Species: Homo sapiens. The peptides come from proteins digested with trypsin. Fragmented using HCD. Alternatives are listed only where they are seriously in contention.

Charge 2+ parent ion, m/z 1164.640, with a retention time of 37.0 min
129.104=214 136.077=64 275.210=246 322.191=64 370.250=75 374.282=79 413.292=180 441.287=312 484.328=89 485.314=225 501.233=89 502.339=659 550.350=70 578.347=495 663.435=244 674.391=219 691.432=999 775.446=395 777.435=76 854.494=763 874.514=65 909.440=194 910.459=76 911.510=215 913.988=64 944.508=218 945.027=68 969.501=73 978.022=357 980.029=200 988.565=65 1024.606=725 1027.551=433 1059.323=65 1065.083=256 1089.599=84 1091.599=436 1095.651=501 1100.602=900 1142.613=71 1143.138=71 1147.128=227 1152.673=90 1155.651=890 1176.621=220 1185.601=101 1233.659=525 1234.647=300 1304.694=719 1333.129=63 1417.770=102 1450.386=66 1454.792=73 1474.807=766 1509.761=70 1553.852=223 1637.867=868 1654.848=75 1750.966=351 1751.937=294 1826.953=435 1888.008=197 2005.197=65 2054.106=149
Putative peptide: KAGIAHLYGIAGSTNVTGDQVKK, probability 0.99
Mods: none
Chemical formula: C102H170N30O32
Explained intensity: 89%
Backbone bonds with an ion: 20 of 22
From protein: Fructose-1,6-bisphosphatase 1 (FBP1, P09467)
Position in protein: 51-73
Organism: Homo sapiens
Annotation:
129.104,y1-H2O
136.077,imm Y
275.210,y2
322.191,int IAH
370.250,b4
374.282,y3
413.292,a5
441.287,b5
484.328,y4-H2O
485.314,y4-NH3
502.339,y4
550.350,a6
578.347,b6
663.435,a7
674.391,y6
691.432,b7
775.446,y7
777.435,b16++
854.494,b8
874.514,y8
911.510,b9
913.988,b19++
944.508,y18++
969.501,b20-NH3++
978.022,b20++
980.029,y19++
988.565,y9
1024.606,b10
1027.551,b21++
1065.083,y21++
1089.599,y10
1091.599,b22++
1095.651,b11
1100.602,y22++
1152.673,b12
1155.651,prec-H2O++
1176.621,y11
1233.659,y12
1304.694,y13
1417.770,y14
1454.792,b15
1474.807,y15
1553.852,b16
1637.867,y16
1750.966,y17
1826.953,b19
1888.008,y18
2054.106,b21